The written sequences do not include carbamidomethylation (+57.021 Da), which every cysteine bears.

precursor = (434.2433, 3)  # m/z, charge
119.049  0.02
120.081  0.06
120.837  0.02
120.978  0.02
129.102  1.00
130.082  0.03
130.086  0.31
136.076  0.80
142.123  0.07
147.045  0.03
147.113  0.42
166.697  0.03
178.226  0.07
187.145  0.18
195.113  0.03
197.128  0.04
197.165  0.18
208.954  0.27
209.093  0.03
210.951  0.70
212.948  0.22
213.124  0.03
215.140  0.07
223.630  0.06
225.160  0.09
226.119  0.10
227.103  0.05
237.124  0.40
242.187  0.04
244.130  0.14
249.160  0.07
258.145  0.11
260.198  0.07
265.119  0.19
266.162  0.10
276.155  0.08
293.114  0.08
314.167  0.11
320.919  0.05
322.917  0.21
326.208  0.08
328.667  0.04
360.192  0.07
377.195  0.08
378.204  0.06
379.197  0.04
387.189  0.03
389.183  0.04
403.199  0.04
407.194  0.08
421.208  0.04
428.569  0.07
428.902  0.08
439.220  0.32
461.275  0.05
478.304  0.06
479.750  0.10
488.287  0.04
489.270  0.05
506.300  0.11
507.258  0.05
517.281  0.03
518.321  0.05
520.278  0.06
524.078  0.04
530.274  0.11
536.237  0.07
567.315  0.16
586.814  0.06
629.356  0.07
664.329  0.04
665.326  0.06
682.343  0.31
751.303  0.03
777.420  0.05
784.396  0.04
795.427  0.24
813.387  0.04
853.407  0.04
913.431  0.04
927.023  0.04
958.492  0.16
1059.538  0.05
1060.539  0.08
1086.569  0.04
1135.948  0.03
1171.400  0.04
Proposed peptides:
1. KLTYLDKYEK, probability 0.99
Modified residues: none; Molecular formula: C61H97N13O18; Monoisotopic mass: 1299.7075 Da; Intensity explained: 53%; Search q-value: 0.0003; From protein: inositol-3-phosphate synthase (PBANKA_1111400, A0A509ANT7); Precursor neutral mass: 1299.708 Da; Order not fixed by the main ion series: none
Marked peaks:
  129.102 y1-H2O
  130.086 y1-NH3
  136.076 imm Y
  147.113 y1
  225.160 b2-NH3
  242.187 b2
  258.145 y2-H2O
  276.155 y2
  326.208 b3-NH3
  360.192 int LTY-H2O
  378.204 int LTY
  407.194 int DKY
  421.208 y3-H2O
  428.569 parent-NH3+++
  428.902 parent-NH3+++ M+1
  439.220 y3
  478.304 a4
  479.750 y7++
  488.287 b4-H2O
  489.270 b4-NH3
  506.300 b4
  520.278 int YLDK
  530.274 y8++
  536.237 int DKYE
  567.315 y4
  586.814 y9++
  664.329 y5-H2O
  682.343 y5
  777.420 y6-H2O
  795.427 y6
  958.492 y7
  1059.538 y8

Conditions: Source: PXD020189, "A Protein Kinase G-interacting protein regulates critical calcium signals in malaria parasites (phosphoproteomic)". Species sampled: Plasmodium berghei ANKA. Sample conditions: strain: ANKA. Digestion protease: trypsin. Analysis was carried out on Orbitrap Fusion Lumos.